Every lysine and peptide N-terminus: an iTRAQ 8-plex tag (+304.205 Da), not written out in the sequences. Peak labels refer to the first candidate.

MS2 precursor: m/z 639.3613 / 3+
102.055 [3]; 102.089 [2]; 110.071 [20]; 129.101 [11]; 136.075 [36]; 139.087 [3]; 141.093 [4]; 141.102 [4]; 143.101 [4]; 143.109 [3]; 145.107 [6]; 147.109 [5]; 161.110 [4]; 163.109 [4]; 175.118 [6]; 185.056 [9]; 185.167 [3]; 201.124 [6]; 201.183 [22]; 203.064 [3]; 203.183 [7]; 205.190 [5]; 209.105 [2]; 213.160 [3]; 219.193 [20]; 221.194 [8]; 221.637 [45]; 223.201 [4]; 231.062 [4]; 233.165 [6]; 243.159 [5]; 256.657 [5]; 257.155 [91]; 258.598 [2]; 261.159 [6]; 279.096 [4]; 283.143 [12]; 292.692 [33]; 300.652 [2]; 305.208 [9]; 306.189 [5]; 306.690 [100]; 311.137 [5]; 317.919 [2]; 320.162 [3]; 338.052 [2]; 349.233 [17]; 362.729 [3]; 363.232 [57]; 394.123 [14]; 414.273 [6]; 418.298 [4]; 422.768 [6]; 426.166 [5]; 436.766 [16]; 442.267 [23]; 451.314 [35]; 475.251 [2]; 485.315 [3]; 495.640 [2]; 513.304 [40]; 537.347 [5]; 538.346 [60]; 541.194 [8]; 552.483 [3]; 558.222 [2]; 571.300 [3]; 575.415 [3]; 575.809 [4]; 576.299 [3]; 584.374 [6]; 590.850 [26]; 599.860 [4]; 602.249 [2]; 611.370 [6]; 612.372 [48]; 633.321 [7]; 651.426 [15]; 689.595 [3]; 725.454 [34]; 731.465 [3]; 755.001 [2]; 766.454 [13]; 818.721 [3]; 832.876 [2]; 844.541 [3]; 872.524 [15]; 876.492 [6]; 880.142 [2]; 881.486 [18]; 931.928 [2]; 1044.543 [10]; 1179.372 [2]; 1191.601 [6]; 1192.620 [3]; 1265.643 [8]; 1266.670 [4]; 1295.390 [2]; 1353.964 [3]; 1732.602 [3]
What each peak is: y1 +K at 451.314; y2 +S at 538.346; y3 +L at 651.426; y4 +D at 766.454; y5 +D at 881.486; y6 +Y at 1044.543; y7 +F at 1191.601; b1 +H at 442.267; b1^2+ at 221.637; b2 +A at 513.304; b2^2+ at 257.155; b3 +V at 612.372; b3^2+ at 306.690; b4 +I at 725.454; b4^2+ at 363.232; b5 +F at 872.524; b5^2+ at 436.766; b7^2+ +YD at 575.809; b8 +D at 1265.643; b8^2+ at 633.321; a1 at 414.273; a2 at 485.315; a3 at 584.374; int. VI at 213.160; int. IF-CO at 233.165; int. IF at 261.159; int. YD at 279.096; int. FY-CO at 283.143; int. FY at 311.137; int. YDD at 394.123; immonium H at 110.071; immonium Y at 136.075; cleaved tag at 305.208
Possible sequences: {"HAVIFYDDLSK": "99%"}
Mods: only the fixed ones; Calculated monoisotopic mass: 1915.0665 Da; Precursor mass error: -2.3 ppm; Share of listed intensity explained: 68%; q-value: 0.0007; Residues the ladder does not order: none

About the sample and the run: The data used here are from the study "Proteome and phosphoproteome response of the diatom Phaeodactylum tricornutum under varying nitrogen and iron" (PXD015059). The sample is from Phaeodactylum tricornutum. The sample: material: cells. Proteolytic enzyme: trypsin. Data were collected on LTQ Orbitrap Velos.